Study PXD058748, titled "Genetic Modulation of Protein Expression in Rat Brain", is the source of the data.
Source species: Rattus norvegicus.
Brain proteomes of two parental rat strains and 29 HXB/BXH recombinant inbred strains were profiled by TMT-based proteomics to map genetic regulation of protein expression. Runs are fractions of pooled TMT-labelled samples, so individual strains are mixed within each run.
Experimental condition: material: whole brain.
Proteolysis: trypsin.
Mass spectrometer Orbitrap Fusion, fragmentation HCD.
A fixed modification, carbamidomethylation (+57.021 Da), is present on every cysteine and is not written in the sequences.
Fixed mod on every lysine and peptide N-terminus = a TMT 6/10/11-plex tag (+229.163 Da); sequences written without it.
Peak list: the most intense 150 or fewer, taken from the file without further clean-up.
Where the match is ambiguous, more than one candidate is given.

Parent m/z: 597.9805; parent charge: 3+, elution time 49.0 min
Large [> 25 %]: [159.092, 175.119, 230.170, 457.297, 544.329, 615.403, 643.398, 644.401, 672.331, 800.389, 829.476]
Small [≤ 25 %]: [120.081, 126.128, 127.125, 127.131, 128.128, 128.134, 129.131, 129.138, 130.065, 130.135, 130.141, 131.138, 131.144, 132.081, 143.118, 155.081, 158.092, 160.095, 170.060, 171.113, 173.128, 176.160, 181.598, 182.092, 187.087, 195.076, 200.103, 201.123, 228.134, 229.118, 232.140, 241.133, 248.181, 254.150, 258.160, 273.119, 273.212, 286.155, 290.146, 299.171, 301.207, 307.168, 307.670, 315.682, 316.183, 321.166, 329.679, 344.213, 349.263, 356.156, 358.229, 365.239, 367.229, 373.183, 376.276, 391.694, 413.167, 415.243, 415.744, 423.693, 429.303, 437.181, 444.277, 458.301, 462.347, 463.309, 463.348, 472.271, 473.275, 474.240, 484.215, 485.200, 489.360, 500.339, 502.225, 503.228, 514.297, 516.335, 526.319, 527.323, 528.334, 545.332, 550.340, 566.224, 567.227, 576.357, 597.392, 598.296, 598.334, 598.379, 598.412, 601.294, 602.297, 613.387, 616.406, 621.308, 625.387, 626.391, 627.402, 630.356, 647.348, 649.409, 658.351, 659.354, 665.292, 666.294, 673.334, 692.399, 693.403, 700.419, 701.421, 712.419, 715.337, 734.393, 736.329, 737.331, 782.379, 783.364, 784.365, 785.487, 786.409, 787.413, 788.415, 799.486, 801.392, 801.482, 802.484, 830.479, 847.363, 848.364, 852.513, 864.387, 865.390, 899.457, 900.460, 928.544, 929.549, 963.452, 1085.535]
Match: AGVSVWVQAVEM[Oxidation]DR [0.99]
Modified residues: oxidation on M12; Formula: C75[13C]4H127N20[15N]O24S; Calculated monoisotopic mass: 1790.9188 Da; Error: +0.5 ppm; Explained intensity: 72%; Bonds covered: 13 of 13; Protein: StAR-related lipid transfer domain containing 10 (Stard10, Q5BJN1); Residues: 125-138; Measured neutral mass: 1790.920 Da; Stretches of unproven order: none
Fragment assignments: reporter ion 126.128, reporter ion 127.125, reporter ion 127.131, reporter ion 128.128, reporter ion 128.134, reporter ion 129.131, reporter ion 129.138, reporter ion 130.135, reporter ion 130.141, reporter ion 131.138, reporter ion 131.144, int. AV-CO 143.118, y1-NH3 158.092, W immonium 159.092, W immonium M+1 160.095, int. AV 171.113, y1 175.119, int. QA 200.103, int. VE-CO 201.123, int. VQ 228.134, int. VE 229.118, whole tag 230.170, int. VW-CO 258.160, y2-NH3 273.119, a1 273.212, int. VW 286.155, y2 290.146, int. VQA 299.171, b1 301.207, b2 358.229, y3-CH4SO 373.183, y7-H2O(2+) 423.693, a3 429.303, y3 437.181, b3 457.297, b3 M+1 458.301, y4-CH4SO 502.225, y4-CH4SO M+1 503.228, a4 516.335, b4-H2O 526.319, b4-H2O M+1 527.323, b4 544.329, b4 M+1 545.332, y4 566.224, y4 M+1 567.227, y5-CH4SO 601.294, y5-CH4SO M+1 602.297, a5 615.403, a5 M+1 616.406, b5-H2O 625.387, b5-H2O M+1 626.391, b5 643.398, b5 M+1 644.401, y5 665.292, y5 M+1 666.294, y6-CH4SO 672.331, y6-CH4SO M+1 673.334, y6 736.329, y6 M+1 737.331, y7-CH4SO 800.389, y7-CH4SO M+1 801.392, a6 801.482, a6 M+1 802.484, b6 829.476, b6 M+1 830.479, y7-NH3 847.363, y7-NH3 M+1 848.364, y7 864.387, y7 M+1 865.390, y8-CH4SO 899.457, y8-CH4SO M+1 900.460, b7 928.544, b7 M+1 929.549, y8 963.452, y9-CH4SO 1085.535